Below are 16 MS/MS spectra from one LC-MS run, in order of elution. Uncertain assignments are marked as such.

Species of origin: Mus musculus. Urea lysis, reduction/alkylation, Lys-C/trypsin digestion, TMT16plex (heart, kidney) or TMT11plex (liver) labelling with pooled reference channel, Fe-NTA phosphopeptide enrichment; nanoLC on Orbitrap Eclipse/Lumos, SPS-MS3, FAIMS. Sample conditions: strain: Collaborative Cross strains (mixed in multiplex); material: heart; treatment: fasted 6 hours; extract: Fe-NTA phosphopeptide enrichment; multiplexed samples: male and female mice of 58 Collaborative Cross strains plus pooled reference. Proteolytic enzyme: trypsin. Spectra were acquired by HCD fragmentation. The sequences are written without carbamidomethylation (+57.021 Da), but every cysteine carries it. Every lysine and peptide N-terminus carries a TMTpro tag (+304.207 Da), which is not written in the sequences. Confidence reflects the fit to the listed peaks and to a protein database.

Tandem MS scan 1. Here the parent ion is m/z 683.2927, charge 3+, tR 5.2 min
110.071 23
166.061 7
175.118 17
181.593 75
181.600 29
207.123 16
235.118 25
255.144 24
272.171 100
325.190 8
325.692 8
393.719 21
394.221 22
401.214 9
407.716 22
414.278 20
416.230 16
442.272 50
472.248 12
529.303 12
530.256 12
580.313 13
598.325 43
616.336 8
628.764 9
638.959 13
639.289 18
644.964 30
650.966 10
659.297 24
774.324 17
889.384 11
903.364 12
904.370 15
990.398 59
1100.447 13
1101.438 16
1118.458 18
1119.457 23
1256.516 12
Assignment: HSS(+79.97)PHQSEDEEEPR
Confidence in the match: confident, 99%
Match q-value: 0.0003 | Stretches of unproven order: S3-H5
Fragment annotation:
| m/z | ion |
|---|---|
| 110.07 | imm. H |
| 175.12 | y1 |
| 207.12 | int. PH-CO |
| 235.12 | int. PH |
| 255.14 | y2-NH3 |
| 272.17 | y2 |
| 401.21 | y3 |
| 414.28 | a1 |
| 442.27 | b1 |
| 529.30 | b2 |
| 530.26 | y4 |
| 598.33 | b3-H3PO4 |
| 659.30 | y5 |
| 774.32 | y6 |
| 903.36 | y7 |
| 990.40 | y8 |
| 1100.45 | y9-H2O |
| 1101.44 | y9-NH3 |
| 1118.46 | y9 |
| 1119.46 | y9 isotope |

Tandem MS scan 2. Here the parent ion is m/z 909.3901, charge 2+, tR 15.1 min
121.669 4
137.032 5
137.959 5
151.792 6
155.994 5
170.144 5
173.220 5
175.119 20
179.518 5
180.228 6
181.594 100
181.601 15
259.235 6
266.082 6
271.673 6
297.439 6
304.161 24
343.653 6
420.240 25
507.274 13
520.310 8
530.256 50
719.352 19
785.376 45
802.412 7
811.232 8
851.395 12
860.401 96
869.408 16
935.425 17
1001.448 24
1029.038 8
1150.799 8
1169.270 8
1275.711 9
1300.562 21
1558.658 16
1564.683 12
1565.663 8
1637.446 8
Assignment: DSPDTDSVS(+79.97)PEER
Confidence in the match: probable, 85%
Competing matches: DSPDTDS(+79.97)VSPEER, unlikely, 10%
These differ only in where the modification sits.
Stretches of unproven order: P3-D4, T5-D6, S7-S9, P10-E11
Fragment annotation under the best match:
| m/z | ion |
|---|---|
| 175.12 | y1 |
| 304.16 | y2 |
| 420.24 | b1 |
| 507.27 | b2 |
| 530.26 | y4 |
| 719.35 | b4 |
| 785.38 | y7-H3PO4 |
| 860.40 | parent-H3PO4++ |
| 935.43 | b6 |
| 1001.45 | y9-H3PO4 |
| 1300.56 | y12-H3PO4 |

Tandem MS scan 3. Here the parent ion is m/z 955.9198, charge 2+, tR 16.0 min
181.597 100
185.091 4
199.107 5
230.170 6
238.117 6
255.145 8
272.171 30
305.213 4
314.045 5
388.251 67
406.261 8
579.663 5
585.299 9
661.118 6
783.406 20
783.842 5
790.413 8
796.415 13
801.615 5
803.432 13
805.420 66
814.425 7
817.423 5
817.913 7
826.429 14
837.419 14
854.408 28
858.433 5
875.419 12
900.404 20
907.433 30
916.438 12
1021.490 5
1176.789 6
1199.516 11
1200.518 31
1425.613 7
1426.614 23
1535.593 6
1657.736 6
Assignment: T(+79.97)PEPSDGEESPEPR
Confidence in the match: probable, 90%
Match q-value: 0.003 | Stretches of unproven order: P2-E3, P4-D6, G7-E9, S10-E12, P13-R14
Fragment annotation:
| m/z | ion |
|---|---|
| 255.15 | y2-NH3 |
| 272.17 | y2 |
| 305.21 | tag ion |
| 585.30 | y5 |
| 900.40 | y8 |
| 1199.52 | y11 |
| 1425.61 | y13 |

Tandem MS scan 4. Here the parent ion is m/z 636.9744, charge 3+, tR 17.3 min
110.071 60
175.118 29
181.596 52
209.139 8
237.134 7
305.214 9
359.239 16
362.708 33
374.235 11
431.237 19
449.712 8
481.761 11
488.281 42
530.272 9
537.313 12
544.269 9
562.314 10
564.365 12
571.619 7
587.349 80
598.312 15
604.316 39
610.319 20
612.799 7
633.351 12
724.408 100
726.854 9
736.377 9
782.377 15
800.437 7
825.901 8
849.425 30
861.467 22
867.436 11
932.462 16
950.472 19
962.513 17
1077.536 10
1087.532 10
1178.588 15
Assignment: S(+79.97)TSATDTHHVELAR
Confidence in the match: likely, 80%
Competing matches: STS(+79.97)ATDTHHVELAR, unlikely, 10%; ST(+79.97)SATDTHHVELAR, unlikely, 5%
These differ only in where the modification sits.
Fragment annotation under the best match:
| m/z | ion |
|---|---|
| 110.07 | imm. H |
| 175.12 | y1 |
| 209.14 | int. HV-CO |
| 237.13 | int. HV |
| 305.21 | tag ion |
| 359.24 | y3 |
| 362.71 | y6++ |
| 431.24 | y7++ |
| 481.76 | y8++ |
| 488.28 | y4 |
| 530.27 | y9-H2O++ |
| 544.27 | b8-H3PO4++ |
| 562.31 | b3-H3PO4 |
| 587.35 | y5 |
| 604.32 | parent-H3PO4+++ |
| 612.80 | b9-H3PO4++ |
| 633.35 | b4-H3PO4 |
| 724.41 | y6 |
| 726.85 | b11-H3PO4++ |
| 849.43 | b6-H3PO4 |
| 861.47 | y7 |
| 950.47 | b7-H3PO4 |
| 962.51 | y8 |
| 1077.54 | y9 |
| 1087.53 | b8-H3PO4 |
| 1178.59 | y10 |

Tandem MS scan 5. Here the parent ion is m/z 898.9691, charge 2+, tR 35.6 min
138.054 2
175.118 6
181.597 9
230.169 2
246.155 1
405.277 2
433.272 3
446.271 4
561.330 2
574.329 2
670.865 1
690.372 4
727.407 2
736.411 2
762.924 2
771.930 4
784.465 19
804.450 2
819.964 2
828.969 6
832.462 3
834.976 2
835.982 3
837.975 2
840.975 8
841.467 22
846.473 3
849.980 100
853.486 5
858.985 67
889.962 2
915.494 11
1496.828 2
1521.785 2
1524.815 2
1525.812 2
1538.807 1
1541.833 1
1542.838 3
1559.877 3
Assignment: QQERS(+79.97)PLQSLAR
Confidence in the match: confident, 99%
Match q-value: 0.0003 | Stretches of unproven order: P6-L7, S9-L10
Fragment annotation:
| m/z | ion |
|---|---|
| 175.12 | y1 |
| 246.16 | y2 |
| 405.28 | a1 |
| 433.27 | b1 |
| 446.27 | y4 |
| 561.33 | b2 |
| 574.33 | y5 |
| 670.87 | b9-H3PO4++ |
| 690.37 | b3 |
| 727.41 | b10-H3PO4++ |
| 762.92 | b11-H3PO4++ |
| 784.47 | y7 |
| 846.47 | b4 |
| 849.98 | parent-H3PO4++ |
| 853.49 | y8-H3PO4 |
| 889.96 | parent-H2O++ |
| 915.49 | b5-H3PO4 |

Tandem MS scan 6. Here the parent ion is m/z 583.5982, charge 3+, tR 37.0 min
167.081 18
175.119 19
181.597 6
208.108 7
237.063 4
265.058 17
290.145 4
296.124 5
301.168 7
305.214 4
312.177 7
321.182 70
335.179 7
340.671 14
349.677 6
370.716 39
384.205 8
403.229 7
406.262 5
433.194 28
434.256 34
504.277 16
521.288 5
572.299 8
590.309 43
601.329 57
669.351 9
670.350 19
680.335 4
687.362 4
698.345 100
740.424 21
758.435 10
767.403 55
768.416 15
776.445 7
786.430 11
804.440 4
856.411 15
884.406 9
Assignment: ESS(+79.97)PVPS(+79.97)PTLDR
Confidence in the match: confident, 98%
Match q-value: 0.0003 | Stretches of unproven order: S3-V5, P6-S7
Fragment annotation:
| m/z | ion |
|---|---|
| 175.12 | y1 |
| 237.06 | int. S(+79.97)P-CO |
| 265.06 | int. S(+79.97)P |
| 290.15 | y2 |
| 301.17 | y5++ |
| 305.21 | tag ion |
| 384.21 | y7-H3PO4++ |
| 403.23 | y3 |
| 406.26 | a1 |
| 433.19 | y7++ |
| 434.26 | b1 |
| 504.28 | y4 |
| 521.29 | b2 |
| 590.31 | b3-H3PO4 |
| 601.33 | y5 |
| 670.35 | y6-H3PO4 |
| 687.36 | b4-H3PO4 |
| 767.40 | y7-H3PO4 |
| 786.43 | b5-H3PO4 |
| 856.41 | a5 |
| 884.41 | b5 |

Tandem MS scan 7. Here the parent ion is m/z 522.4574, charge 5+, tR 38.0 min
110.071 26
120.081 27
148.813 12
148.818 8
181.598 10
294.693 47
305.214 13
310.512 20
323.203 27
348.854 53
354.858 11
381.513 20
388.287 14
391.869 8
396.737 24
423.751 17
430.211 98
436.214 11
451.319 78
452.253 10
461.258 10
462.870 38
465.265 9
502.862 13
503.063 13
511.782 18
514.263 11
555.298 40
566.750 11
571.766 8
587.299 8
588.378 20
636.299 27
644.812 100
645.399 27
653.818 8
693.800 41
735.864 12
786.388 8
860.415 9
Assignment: RAS(+79.97)RGDDEDISTEFGHK
Confidence in the match: confident, 99%
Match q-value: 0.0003 | Stretches of unproven order: R1-D7, E8-D9
Fragment annotation:
| m/z | ion |
|---|---|
| 110.07 | imm. H |
| 120.08 | imm. F |
| 294.69 | y2++ |
| 305.21 | tag ion |
| 323.20 | y3++ |
| 381.51 | b7+++ |
| 396.74 | y4++ |
| 451.32 | y1 |
| 452.25 | y5-H2O++ |
| 461.26 | y5++ |
| 462.87 | b9+++ |
| 465.27 | b6-H3PO4++ |
| 502.86 | parent-H3PO4^5 |
| 503.06 | parent-H3PO4^5 isotope |
| 511.78 | y6++ |
| 555.30 | y7++ |
| 571.77 | b7++ |
| 587.30 | b8-H3PO4++ |
| 588.38 | y2 |
| 644.81 | b9-H3PO4++ |
| 645.40 | y3 |
| 693.80 | b9++ |

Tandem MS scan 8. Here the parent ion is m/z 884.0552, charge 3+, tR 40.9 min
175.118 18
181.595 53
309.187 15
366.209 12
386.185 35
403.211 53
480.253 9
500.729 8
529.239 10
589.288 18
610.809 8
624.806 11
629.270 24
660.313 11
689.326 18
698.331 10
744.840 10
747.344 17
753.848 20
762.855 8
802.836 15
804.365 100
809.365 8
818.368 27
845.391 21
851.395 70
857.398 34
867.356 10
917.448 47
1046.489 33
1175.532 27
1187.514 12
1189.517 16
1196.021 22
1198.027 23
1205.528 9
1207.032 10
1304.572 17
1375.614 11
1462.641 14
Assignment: RSS(+79.97)NNGGMSAEEEIGSGAEPMR
Confidence in the match: possible, 60%
Competing matches: RS(+79.97)SNNGGMSAEEEIGSGAEPMR, possible, 40%
These differ only in where the modification sits.
Fragment annotation under the best match:
| m/z | ion |
|---|---|
| 175.12 | y1 |
| 309.19 | b3-H3PO4++ |
| 366.21 | b4-H3PO4++ |
| 386.19 | y3-NH3 |
| 403.21 | y3 |
| 480.25 | b7-H3PO4++ |
| 500.73 | b6++ |
| 529.24 | b7++ |
| 589.29 | b9-H3PO4++ |
| 624.81 | b10-H3PO4++ |
| 629.27 | b9-H2O++ |
| 660.31 | y6 |
| 689.33 | b11-H3PO4++ |
| 747.34 | y7 |
| 753.85 | b12-H3PO4++ |
| 802.84 | b12++ |
| 804.37 | y8 |
| 818.37 | b13-H3PO4++ |
| 851.40 | parent-H3PO4+++ |
| 867.36 | b13++ |
| 917.45 | y9 |
| 1046.49 | y10 |
| 1175.53 | y11 |
| 1304.57 | y12 |
| 1375.61 | y13 |
| 1462.64 | y14 |

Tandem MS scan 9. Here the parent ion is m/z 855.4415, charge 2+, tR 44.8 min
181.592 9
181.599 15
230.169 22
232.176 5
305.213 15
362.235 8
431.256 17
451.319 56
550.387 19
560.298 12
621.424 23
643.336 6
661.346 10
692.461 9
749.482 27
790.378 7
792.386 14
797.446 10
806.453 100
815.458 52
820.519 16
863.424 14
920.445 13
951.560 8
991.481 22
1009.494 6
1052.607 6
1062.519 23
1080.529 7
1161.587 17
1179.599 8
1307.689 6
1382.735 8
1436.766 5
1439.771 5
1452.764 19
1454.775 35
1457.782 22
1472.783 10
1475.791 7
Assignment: GS(+79.97)ETMAGAAVK
Confidence in the match: confident, 99%
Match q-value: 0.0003 | Stretches of unproven order: S2-E3
Fragment annotation:
| m/z | ion |
|---|---|
| 305.21 | tag ion |
| 362.24 | b1 |
| 431.26 | b2-H3PO4 |
| 451.32 | y1 |
| 550.39 | y2 |
| 560.30 | b3-H3PO4 |
| 621.42 | y3 |
| 661.35 | b4-H3PO4 |
| 692.46 | y4 |
| 749.48 | y5 |
| 792.39 | b5-H3PO4 |
| 806.45 | parent-H3PO4++ |
| 820.52 | y6 |
| 863.42 | b6-H3PO4 |
| 920.45 | b7-H3PO4 |
| 951.56 | y7 |
| 991.48 | b8-H3PO4 |
| 1052.61 | y8 |
| 1062.52 | b9-H3PO4 |
| 1161.59 | b10-H3PO4 |

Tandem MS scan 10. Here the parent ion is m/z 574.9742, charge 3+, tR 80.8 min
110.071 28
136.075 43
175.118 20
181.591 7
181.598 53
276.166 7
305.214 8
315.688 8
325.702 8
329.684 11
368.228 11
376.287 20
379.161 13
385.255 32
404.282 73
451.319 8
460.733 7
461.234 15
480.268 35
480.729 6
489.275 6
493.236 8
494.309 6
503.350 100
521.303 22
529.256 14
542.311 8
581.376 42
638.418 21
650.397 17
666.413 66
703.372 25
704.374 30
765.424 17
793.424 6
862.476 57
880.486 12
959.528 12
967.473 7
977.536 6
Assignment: VVYPPDS(+79.97)PVPLR
Confidence in the match: confident, 99%
Stretches of unproven order: P5-S7, P8-V9, P10-L11
Fragment annotation:
| m/z | ion |
|---|---|
| 136.08 | imm. Y |
| 175.12 | y1 |
| 305.21 | tag ion |
| 325.70 | y6-H3PO4++ |
| 368.23 | y3-NH3 |
| 376.29 | a1 |
| 385.26 | y3 |
| 404.28 | b1 |
| 480.27 | y9-H3PO4++ |
| 480.73 | y8++ |
| 503.35 | b2 |
| 529.26 | y9++ |
| 542.31 | parent-H3PO4+++ |
| 581.38 | y5 |
| 638.42 | a3 |
| 650.40 | y6-H3PO4 |
| 666.41 | b3 |
| 765.42 | y7-H3PO4 |
| 862.48 | y8-H3PO4 |
| 959.53 | y9-H3PO4 |

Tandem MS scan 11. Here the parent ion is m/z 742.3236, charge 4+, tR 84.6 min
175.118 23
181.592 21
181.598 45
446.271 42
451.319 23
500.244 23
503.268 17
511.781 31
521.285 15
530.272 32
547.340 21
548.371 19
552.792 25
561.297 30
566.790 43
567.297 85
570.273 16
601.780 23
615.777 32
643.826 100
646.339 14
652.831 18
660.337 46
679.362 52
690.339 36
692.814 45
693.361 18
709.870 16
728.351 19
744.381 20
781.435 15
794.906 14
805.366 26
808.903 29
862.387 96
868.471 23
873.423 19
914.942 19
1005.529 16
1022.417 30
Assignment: ELFSSHQWVS(+79.97)EETCGDEDSLAR
Confidence in the match: probable, 95%
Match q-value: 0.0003 | Stretches of unproven order: E1-L2, F3-S4, S10-T13, S19-A21
Fragment annotation:
| m/z | ion |
|---|---|
| 175.12 | y1 |
| 446.27 | y4 |
| 503.27 | b6++ |
| 547.34 | b2 |
| 561.30 | y5 |
| 567.30 | b7++ |
| 660.34 | b8++ |
| 690.34 | y6 |
| 709.87 | b9++ |
| 744.38 | b10-H3PO4++ |
| 781.44 | b4 |
| 805.37 | y7 |
| 808.90 | b11-H3PO4++ |
| 862.39 | y8 |
| 868.47 | b5 |
| 873.42 | b12-H3PO4++ |
| 1005.53 | b6 |
| 1022.42 | y9 |

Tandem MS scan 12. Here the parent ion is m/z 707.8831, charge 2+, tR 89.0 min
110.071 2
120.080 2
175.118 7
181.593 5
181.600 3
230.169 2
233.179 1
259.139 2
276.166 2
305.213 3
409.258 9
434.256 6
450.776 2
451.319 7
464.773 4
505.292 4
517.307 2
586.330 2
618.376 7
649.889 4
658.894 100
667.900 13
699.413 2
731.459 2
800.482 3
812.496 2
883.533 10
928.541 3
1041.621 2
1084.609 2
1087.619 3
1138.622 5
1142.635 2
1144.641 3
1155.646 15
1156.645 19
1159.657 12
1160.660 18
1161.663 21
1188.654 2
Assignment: EALIS(+79.97)QLTR
Confidence in the match: confident, 99%
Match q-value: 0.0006 | Stretches of unproven order: Q6-L7
Fragment annotation:
| m/z | ion |
|---|---|
| 175.12 | y1 |
| 259.14 | y2-NH3 |
| 276.17 | y2 |
| 305.21 | tag ion |
| 434.26 | b1 |
| 505.29 | b2 |
| 517.31 | y4 |
| 586.33 | y5-H3PO4 |
| 618.38 | b3 |
| 658.89 | parent-H3PO4++ |
| 699.41 | y6-H3PO4 |
| 731.46 | b4 |
| 800.48 | b5-H3PO4 |
| 812.50 | y7-H3PO4 |
| 883.53 | y8-H3PO4 |
| 928.54 | b6-H3PO4 |
| 1041.62 | b7-H3PO4 |

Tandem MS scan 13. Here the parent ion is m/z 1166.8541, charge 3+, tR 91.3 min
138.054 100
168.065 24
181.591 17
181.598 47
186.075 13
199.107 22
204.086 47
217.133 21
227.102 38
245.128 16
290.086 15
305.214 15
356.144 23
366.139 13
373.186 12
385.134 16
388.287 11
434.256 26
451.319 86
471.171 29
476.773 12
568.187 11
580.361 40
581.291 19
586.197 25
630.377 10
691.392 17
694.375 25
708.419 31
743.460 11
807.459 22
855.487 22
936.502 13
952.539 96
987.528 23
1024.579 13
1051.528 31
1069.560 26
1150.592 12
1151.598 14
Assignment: EM(+15.99)LLEDVGS(+79.97)EEEPEEDDEAPFQEK
Confidence in the match: confident, 99%
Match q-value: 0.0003 | Stretches of unproven order: G8-A19
Fragment annotation:
| m/z | ion |
|---|---|
| 199.11 | int. EP-CO |
| 217.13 | int. PF-CO |
| 227.10 | int. EP |
| 245.13 | int. PF |
| 305.21 | tag ion |
| 356.14 | int. EEP |
| 373.19 | int. PFQ |
| 434.26 | b1 |
| 451.32 | y1 |
| 471.17 | int. PEED |
| 476.77 | y5++ |
| 580.36 | y2 |
| 581.29 | b2 |
| 586.20 | int. PEEDD |
| 630.38 | b3-CH4SO |
| 691.39 | y3-NH3 |
| 694.38 | b3 |
| 708.42 | y3 |
| 743.46 | b4-CH4SO |
| 807.46 | b4 |
| 855.49 | y4 |
| 936.50 | b5 |
| 952.54 | y5 |
| 987.53 | b6-CH4SO |
| 1051.53 | b6 |
| 1150.59 | b7 |
| 1151.60 | b7 isotope |

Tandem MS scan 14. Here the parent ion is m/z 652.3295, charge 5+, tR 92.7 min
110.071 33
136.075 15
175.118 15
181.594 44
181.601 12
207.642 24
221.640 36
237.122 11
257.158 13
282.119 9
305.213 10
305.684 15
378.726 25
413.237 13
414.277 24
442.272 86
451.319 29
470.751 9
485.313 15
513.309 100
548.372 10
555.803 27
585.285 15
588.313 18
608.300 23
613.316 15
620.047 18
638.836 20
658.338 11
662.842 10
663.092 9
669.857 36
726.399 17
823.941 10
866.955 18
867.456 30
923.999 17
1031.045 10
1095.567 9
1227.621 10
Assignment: HAPPTYEDVISGHILDVADS(+79.97)PTNLRR
Confidence in the match: confident, 98%
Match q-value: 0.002 | Stretches of unproven order: P4-D8, V9-S20, P21-R25
Fragment annotation:
| m/z | ion |
|---|---|
| 110.07 | imm. H |
| 136.08 | imm. Y |
| 175.12 | y1 |
| 221.64 | b1++ |
| 257.16 | b2++ |
| 282.12 | int. SGH |
| 305.21 | tag ion |
| 305.68 | b3++ |
| 378.73 | y6++ |
| 413.24 | y7-H3PO4++ |
| 414.28 | a1 |
| 442.27 | b1 |
| 470.75 | y8-H3PO4++ |
| 485.31 | a2 |
| 513.31 | b2 |
| 555.80 | y10-H3PO4++ |
| 608.30 | b8++ |
| 613.32 | y11-H3PO4++ |
| 669.86 | y12-H3PO4++ |
| 726.40 | y13-H3PO4++ |
| 866.96 | y16-H3PO4++ |
| 867.46 | y16-H3PO4++ isotope |

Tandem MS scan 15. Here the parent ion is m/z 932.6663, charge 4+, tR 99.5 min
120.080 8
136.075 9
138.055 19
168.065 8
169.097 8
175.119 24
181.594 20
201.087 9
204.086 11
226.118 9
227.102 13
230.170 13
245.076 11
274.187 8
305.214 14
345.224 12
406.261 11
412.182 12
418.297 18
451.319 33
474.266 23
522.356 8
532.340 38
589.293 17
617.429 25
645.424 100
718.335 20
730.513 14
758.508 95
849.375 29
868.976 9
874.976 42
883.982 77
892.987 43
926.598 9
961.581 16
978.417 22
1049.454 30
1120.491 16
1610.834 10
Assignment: LGGLLPAGGENGPEATDVS(+79.97)DEDEAAEMEDEAVR
Confidence in the match: possible, 60%
Competing matches: LGGLLPAGGENGPEAT(+79.97)DVSDEDEAAEMEDEAVR, unlikely, 30%
These differ only in where the modification sits.
Fragment annotation under the best match:
| m/z | ion |
|---|---|
| 169.10 | int. PA |
| 175.12 | y1 |
| 201.09 | int. EA |
| 226.12 | int. PAG |
| 227.10 | int. PE |
| 245.08 | int. DE |
| 274.19 | y2 |
| 305.21 | tag ion |
| 345.22 | y3 |
| 412.18 | int. PAGGE |
| 418.30 | b1 |
| 474.27 | y4 |
| 532.34 | b3 |
| 589.29 | y5 |
| 617.43 | a4 |
| 645.42 | b4 |
| 718.34 | y6 |
| 730.51 | a5 |
| 758.51 | b5 |
| 849.38 | y7 |
| 926.60 | b7 |
| 978.42 | y8 |
| 1049.45 | y9 |
| 1120.49 | y10 |

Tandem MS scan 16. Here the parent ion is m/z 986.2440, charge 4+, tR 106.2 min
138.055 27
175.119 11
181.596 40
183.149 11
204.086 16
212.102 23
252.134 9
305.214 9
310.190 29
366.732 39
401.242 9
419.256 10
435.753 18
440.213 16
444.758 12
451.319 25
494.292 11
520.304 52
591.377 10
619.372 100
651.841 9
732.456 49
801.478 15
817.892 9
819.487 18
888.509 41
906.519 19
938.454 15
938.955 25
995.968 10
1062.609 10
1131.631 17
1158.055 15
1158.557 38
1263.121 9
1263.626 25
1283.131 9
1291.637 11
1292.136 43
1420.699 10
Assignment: NTVLSSVGSIGPLPNLDLEESDRPNSTITTS(+79.97)STR
Confidence in the match: unlikely, 20%
Competing matches: NTVLSSVGSIGPLPNLDLEESDRPNSTITTSS(+79.97)TR, unlikely, 15%; NTVLSSVGSIGPLPNLDLEESDRPNSTIT(+79.97)TSSTR, unlikely, 10%; NTVLSSVGSIGPLPNLDLEESDRPNS(+79.97)TITTSSTR, unlikely, 10%; none of these, possible, 45%
These differ only in where the modification sits.
Fragment annotation under the best match:
| m/z | ion |
|---|---|
| 175.12 | y1 |
| 212.10 | int. PN |
| 305.21 | tag ion |
| 401.24 | int. TVLS |
| 419.26 | b1 |
| 440.21 | int. PNLD |
| 520.30 | b2 |
| 591.38 | a3 |
| 619.37 | b3 |
| 651.84 | y12-H3PO4++ |
| 732.46 | b4 |
| 801.48 | b5-H2O |
| 819.49 | b5 |
| 888.51 | b6-H2O |
| 906.52 | b6 |
| 938.45 | y17-H3PO4++ |
| 938.96 | y17-H3PO4++ isotope |
| 995.97 | y18-H3PO4++ |
| 1062.61 | b8 |
| 1131.63 | b9-H2O |
| 1158.06 | y21-H3PO4++ |
| 1158.56 | y21-H3PO4++ isotope |
| 1263.12 | y23-H3PO4++ |
| 1263.63 | y23-H3PO4++ isotope |
| 1291.64 | y24-H3PO4++ |